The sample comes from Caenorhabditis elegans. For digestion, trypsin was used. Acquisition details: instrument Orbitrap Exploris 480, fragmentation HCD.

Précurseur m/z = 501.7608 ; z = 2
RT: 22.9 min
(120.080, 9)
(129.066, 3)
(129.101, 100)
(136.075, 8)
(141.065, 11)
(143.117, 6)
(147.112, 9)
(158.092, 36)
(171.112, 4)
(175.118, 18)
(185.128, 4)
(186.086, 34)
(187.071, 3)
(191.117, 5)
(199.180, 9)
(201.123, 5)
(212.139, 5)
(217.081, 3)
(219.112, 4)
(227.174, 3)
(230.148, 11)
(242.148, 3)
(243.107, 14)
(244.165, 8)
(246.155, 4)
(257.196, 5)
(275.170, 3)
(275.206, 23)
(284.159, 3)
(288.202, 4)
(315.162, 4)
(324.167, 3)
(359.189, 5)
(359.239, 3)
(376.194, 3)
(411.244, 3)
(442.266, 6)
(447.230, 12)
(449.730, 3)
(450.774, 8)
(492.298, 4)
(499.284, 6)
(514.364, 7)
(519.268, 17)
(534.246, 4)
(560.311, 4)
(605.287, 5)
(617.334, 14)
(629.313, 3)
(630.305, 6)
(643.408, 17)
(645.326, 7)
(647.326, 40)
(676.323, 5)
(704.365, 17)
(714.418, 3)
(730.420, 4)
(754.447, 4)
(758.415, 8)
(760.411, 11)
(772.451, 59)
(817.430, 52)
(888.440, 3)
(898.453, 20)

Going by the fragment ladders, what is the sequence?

With m/z 501.7608 and charge 2+, the precursor has a neutral mass of 1001.507 Da.

y ladder as read from the C-terminus, with water plus a proton (19.018) as the base:
y1 175.118: +156.100 = R
y2 246.155: +71.037 = A
y3 359.239: +113.084 = L/I
y4 519.268: +160.029 = C(+57.02)
y5 647.326: +128.058 = Q
y6 760.411: +113.085 = L/I
y7 817.430: +57.019 = G
From the end of the y ladder to the whole peptide (MH+): 185.08 = maybe A + N, or G + Q; order not shown

We read the b series from the N-terminus, starting from a proton (1.007):
b2 186.086: +185.079 = maybe A + N, or G + Q; order not shown
b3 243.107: +57.021 = G

Reading, N- to C-terminus: <gap 185.079>GLQC[Carbamidomethyl]LAR (unresolved stretches are given as masses). Mass does not tell L from I, so L stands for either.

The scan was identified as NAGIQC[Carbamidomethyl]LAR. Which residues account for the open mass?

Gap 185.079 -> NA (185.080)
The peptide's calculated mass is 1001.508 Da.

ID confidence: very strong
Peak identities:
y1: 175.118
y2: 246.155
y3: 359.239
y4: 519.268
y5: 647.326
y5^2+: 324.167
y6: 760.411
y7: 817.430
b2: 186.086
b3: 243.107
y5-NH3: 630.305
a2: 158.092
internal-AGI: 242.148